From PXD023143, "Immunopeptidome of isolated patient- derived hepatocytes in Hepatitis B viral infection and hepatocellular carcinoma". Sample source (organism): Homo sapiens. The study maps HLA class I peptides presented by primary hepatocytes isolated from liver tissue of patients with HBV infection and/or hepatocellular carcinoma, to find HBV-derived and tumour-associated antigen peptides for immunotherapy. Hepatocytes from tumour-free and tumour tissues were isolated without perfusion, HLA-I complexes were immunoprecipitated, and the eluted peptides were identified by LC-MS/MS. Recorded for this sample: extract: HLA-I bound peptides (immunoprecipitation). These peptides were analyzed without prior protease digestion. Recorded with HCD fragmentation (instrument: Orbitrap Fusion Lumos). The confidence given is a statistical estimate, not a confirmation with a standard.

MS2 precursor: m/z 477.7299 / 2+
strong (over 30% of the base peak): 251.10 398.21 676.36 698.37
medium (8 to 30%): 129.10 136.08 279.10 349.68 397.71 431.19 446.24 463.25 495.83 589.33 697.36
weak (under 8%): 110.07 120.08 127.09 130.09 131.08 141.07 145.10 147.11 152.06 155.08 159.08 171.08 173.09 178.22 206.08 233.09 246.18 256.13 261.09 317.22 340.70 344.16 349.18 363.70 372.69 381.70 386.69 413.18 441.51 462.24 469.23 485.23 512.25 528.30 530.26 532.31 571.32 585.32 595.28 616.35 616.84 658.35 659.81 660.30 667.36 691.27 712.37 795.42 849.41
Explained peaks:
a2 251.10
y7 676.36
y6 589.33
imm(Y) 136.08
y1-H2O 129.10
b2 279.10
y7-H2O 658.35
y1 147.11
y3 317.22
y5 532.31
internal GSQA 344.16
y1-NH3 130.09
y2 246.18
b2-H2O 261.09
b7-H2O 691.27
y6-H2O 571.32
Candidates, best first:
1. DYSGSQAVK - 99%
Modified residues: none; Mass error: -0.2 ppm; Intensity explained: 47%; Cleavages seen: 6 of 8; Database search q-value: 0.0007; Protein: Carbamoyl-phosphate synthase [ammonia], mitochondrial (CPS1, P31327); Location: 442-450; Taxon: Homo sapiens; Residues the ladder does not order: D1-Y2, S5-Q6